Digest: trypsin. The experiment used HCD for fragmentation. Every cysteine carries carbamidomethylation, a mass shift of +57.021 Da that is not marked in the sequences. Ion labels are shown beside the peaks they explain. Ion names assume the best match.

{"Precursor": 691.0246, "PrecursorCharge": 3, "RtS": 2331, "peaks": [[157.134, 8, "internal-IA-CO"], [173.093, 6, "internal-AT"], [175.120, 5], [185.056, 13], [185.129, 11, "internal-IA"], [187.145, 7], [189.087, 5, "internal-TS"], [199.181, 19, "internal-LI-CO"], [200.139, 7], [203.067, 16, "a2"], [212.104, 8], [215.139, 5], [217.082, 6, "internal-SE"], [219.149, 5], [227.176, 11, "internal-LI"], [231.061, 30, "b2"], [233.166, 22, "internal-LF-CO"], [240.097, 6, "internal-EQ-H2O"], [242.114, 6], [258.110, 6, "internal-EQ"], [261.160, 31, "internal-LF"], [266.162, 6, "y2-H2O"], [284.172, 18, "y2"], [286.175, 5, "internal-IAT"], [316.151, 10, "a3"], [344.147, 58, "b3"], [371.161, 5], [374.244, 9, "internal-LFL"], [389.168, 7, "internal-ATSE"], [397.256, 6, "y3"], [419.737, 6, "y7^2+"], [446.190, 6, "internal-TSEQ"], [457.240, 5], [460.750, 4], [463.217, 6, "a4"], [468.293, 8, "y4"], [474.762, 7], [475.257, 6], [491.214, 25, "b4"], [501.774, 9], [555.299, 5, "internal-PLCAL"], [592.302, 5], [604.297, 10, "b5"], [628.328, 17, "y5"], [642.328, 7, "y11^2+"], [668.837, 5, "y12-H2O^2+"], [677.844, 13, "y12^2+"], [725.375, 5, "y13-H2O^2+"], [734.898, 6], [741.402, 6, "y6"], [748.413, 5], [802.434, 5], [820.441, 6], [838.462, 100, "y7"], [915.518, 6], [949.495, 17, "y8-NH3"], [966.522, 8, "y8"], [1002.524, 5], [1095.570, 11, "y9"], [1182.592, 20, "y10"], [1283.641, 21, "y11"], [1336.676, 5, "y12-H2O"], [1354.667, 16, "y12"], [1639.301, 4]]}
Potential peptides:
1) DDLFLIATSEQPLCALHK	99%
Molecular formula: C92H147N23O29S
Calculated monoisotopic mass: 2070.0456 Da
Error: +3.1 ppm
Share of listed intensity explained: 82%
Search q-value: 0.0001
Measured neutral mass: 2070.052 Da
Order not fixed by the main ion series: H17-K18